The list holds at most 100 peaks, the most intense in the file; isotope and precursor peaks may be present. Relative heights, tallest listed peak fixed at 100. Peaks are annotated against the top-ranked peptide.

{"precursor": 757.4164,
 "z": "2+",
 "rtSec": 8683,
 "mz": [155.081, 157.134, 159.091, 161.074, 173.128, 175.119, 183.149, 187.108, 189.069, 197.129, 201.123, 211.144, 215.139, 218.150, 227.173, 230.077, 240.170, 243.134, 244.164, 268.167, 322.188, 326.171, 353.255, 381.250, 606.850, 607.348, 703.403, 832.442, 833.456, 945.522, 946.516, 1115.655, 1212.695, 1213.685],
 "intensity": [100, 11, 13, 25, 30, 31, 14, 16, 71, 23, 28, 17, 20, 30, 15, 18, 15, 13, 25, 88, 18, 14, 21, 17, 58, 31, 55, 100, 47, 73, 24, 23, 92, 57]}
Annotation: 218.15 is y_2 +AK, 703.40 is y_7, 832.44 is y_8 +E, 945.52 is y_9 +L, 1212.70 is y_12 +PGI, 606.85 is y_12 2+, 189.07 is b_2 +GM, 201.12 is y_2-NH3, 161.07 is a_2, 155.08 is int. PG, 183.15 is int. LP-CO, 211.14 is int. LP, 215.14 is int. LE-CO, 227.17 is int. IL, 243.13 is int. LE, 268.17 is int. LPG, 381.25 is int. LPGI, 607.35 is y_12 2+ 13C
Sequence: GMLPGILESLEGVAK [90%]
Calculated mass: 1512.8222 Da; Precursor mass error: -2.6 ppm; Cleavages seen: 6 of 14; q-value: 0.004; Observed mass: 1512.818 Da; Residues whose order the peaks leave open: G1-M2, P4-I6, S9-V13, A14-K15

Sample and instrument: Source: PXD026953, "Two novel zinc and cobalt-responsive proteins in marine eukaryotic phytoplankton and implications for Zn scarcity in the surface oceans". Recorded for this sample: organism: Thalassiosira pseudonana; strain: CCMP1335; material: whole cells; treatment: cobalt added (no zinc); time: log phase; medium: EDTA-buffered trace metal seawater medium. The protease here was trypsin. Acquired on Q Exactive.